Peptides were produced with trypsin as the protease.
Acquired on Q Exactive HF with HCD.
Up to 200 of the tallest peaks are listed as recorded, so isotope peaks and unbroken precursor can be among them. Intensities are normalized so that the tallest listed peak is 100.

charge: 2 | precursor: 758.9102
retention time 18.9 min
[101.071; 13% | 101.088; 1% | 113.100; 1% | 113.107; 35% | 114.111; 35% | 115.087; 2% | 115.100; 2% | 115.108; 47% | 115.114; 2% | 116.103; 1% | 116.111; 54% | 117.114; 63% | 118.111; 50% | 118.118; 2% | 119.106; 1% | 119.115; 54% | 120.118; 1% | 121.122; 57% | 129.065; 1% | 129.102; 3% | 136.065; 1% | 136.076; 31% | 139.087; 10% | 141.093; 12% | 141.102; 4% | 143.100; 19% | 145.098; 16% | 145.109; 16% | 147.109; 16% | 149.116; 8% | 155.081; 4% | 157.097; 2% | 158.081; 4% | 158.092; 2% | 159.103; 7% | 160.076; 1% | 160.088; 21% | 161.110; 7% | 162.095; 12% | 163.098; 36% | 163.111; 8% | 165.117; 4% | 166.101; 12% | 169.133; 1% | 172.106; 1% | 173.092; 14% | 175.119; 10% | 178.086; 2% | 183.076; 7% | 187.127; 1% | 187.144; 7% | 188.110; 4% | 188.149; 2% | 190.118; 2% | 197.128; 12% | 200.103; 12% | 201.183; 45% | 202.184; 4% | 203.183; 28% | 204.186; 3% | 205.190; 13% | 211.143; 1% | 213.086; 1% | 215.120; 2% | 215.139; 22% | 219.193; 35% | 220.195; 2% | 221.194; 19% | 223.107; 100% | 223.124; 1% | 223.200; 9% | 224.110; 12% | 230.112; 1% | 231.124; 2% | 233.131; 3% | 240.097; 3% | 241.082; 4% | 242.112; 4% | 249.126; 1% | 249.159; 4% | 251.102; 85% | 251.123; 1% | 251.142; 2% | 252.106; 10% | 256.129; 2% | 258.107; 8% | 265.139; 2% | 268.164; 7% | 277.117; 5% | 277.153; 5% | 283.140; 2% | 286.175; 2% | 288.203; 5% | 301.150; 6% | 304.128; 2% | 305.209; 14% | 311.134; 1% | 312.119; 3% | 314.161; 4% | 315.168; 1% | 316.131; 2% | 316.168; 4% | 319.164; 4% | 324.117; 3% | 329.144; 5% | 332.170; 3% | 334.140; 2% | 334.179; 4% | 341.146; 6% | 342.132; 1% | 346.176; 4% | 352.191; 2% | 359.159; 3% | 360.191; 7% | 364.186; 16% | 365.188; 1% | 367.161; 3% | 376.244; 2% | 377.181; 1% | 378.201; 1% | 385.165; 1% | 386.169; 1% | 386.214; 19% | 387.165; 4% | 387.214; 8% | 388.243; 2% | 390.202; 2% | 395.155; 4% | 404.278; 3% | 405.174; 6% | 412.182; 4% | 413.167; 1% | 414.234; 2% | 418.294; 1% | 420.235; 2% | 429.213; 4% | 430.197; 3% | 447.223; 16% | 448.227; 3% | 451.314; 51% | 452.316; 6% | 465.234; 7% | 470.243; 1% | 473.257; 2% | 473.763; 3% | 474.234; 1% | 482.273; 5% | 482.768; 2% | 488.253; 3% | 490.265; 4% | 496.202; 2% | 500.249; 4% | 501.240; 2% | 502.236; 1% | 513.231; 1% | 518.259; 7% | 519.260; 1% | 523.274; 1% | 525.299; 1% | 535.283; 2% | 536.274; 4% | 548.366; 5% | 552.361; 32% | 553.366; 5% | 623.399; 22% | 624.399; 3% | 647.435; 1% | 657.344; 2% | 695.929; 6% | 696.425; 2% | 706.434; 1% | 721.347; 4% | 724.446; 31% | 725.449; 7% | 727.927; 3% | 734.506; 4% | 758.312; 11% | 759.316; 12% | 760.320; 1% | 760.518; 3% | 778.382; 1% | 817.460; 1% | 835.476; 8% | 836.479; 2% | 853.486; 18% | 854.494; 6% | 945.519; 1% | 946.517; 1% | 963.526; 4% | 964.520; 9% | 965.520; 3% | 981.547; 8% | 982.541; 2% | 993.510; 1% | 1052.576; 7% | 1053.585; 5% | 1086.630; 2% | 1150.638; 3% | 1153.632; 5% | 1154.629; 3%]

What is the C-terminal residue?
Lysine, i.e. K.

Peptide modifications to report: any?
Yes. On the peptide: an iTRAQ 8-plex tag on K11.

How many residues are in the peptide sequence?
11 residues long.

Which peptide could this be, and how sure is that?
- SYLTAQETATK[iTRAQ8plex] - confident

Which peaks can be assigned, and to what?
101.071: imm Q
113.107: tag reporter
114.111: tag reporter
115.108: tag reporter
115.114: tag reporter
116.103: tag reporter
116.111: tag reporter
117.114: tag reporter
118.111: tag reporter
118.118: tag reporter
119.106: tag reporter
119.115: tag reporter
120.118: tag reporter
121.122: tag reporter
136.076: imm Y
155.081: internal-TA-H2O
172.106: internal-AQ-CO
173.092: internal-TA
187.144: internal-LT-CO
188.149: internal-LT-CO iso1
197.128: internal-LT-H2O
200.103: internal-AQ
215.139: internal-LT
223.107: a2
224.110: a2 iso1
230.112: internal-QE-CO
240.097: internal-QE-H2O
249.159: internal-YL-CO
251.102: b2
252.106: b2 iso1
258.107: internal-QE
268.164: internal-LTA-H2O
277.153: internal-YL
283.140: internal-TAQ-H2O
286.175: internal-LTA
301.150: internal-TAQ
305.209: cleaved tag
311.134: internal-AQE-H2O
329.144: internal-AQE
346.176: b3-H2O
360.191: internal-YLT-H2O
364.186: b3
365.188: b3 iso1
378.201: internal-YLT
414.234: internal-LTAQ
447.223: b4-H2O
448.227: b4-H2O iso1
451.314: y1
452.316: y1 iso1
465.234: b4
482.273: y6-H2O 2+
482.768: y6-NH3 2+
518.259: b5-H2O
519.260: b5-H2O iso1
536.274: b5
552.361: y2
553.366: y2 iso1
623.399: y3
624.399: y3 iso1
706.434: y4-H2O
724.446: y4
725.449: y4 iso1
835.476: y5-H2O
836.479: y5-H2O iso1
853.486: y5
854.494: y5 iso1
963.526: y6-H2O
964.520: y6-NH3
965.520: y6-NH3 iso1
981.547: y6
1052.576: y7
1053.585: y7 iso1
1153.632: y8
1154.629: y8 iso1

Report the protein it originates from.
Thylakoid-associated protein (MAE_21600, B0JFX7), residues 54 to 64.

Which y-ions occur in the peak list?
y1, y2, y3, y4, y5, y6, y7 and y8.